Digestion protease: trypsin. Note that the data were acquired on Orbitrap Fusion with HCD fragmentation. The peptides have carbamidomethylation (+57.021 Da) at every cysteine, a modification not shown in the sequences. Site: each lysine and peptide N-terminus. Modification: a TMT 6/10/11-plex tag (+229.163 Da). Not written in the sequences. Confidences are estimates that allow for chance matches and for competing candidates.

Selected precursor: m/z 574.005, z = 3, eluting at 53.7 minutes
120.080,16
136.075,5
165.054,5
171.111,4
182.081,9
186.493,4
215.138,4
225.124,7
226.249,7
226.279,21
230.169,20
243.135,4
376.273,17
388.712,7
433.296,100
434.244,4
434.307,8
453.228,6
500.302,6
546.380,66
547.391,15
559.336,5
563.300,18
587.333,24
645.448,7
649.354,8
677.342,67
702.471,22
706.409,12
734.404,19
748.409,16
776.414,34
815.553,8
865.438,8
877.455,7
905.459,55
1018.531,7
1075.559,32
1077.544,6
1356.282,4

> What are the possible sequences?
GFENVELGVIGK - 99%

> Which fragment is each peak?
376.27 (y1) | 433.30 (y2) | 546.38 (y3) | 645.45 (y4) | 702.47 (y5) | 815.55 (y6) | 563.30 (b3) | 677.34 (b4) | 776.41 (b5) | 905.46 (b6) | 1018.53 (b7) | 1075.56 (b8) | 877.46 (a6) | 171.11 (internal-LG) | 215.14 (internal-EL-28) | 225.12 (internal-EL-18) | 243.14 (internal-EL) | 120.08 (imm. F) | 230.17 (whole tag)

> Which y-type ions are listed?
y1, y2, y3, y4, y5 and y6.

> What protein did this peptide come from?
Protein FAM177A1 (FAM177A1, Q8N128), residues 38 to 49.

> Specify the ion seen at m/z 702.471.
m/z 702.471 is assigned as y5, that is, the last 5 residues (GVIGK), charge 1+.

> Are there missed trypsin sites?
No site was missed.